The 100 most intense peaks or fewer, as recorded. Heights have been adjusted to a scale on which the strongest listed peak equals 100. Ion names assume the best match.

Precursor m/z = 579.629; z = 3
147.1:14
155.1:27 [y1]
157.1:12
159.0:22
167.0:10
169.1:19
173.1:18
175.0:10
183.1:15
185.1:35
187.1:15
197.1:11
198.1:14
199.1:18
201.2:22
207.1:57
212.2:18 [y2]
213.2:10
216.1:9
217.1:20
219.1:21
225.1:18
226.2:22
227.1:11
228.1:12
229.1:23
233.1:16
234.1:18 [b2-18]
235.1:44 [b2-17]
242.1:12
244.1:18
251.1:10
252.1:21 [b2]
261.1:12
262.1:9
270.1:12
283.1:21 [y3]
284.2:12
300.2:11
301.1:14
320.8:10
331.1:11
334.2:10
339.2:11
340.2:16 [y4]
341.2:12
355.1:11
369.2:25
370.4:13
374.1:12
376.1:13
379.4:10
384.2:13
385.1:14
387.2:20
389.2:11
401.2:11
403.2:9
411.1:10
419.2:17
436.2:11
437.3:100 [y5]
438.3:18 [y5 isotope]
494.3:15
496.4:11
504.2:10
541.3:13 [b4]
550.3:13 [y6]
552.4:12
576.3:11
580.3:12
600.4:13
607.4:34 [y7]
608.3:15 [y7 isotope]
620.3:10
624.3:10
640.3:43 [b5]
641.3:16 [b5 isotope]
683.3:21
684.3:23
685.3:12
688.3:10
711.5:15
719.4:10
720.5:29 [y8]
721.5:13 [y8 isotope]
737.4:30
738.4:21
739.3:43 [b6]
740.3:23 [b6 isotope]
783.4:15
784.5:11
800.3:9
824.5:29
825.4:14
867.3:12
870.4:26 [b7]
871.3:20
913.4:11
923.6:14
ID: K[Label:13C(6)15N(2)]DC[Carbamidomethyl]EVVMM[Oxidation]IGLPGAGK[Label:13C(6)15N(2)] (probable)
Mods: a heavy SILAC label on K1, carbamidomethylation on C3, oxidation on M8 and a heavy SILAC label on K16
Source protein: Heterogeneous nuclear ribonucleoprotein U (HNRNPU, Q00839)
Protein positions: 495-510
Order not shown by the fragments: K1-D2, C3-E4

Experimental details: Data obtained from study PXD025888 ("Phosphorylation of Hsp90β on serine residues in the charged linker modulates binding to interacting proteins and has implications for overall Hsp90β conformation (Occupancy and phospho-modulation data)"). Sample source (organism): Homo sapiens. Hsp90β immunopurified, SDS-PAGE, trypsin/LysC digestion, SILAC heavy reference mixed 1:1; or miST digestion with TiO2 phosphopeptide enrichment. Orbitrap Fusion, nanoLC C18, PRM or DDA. The spectra were recorded on Orbitrap Fusion. Low-resolution MS/MS; allow 0.5 m/z on fragment masses.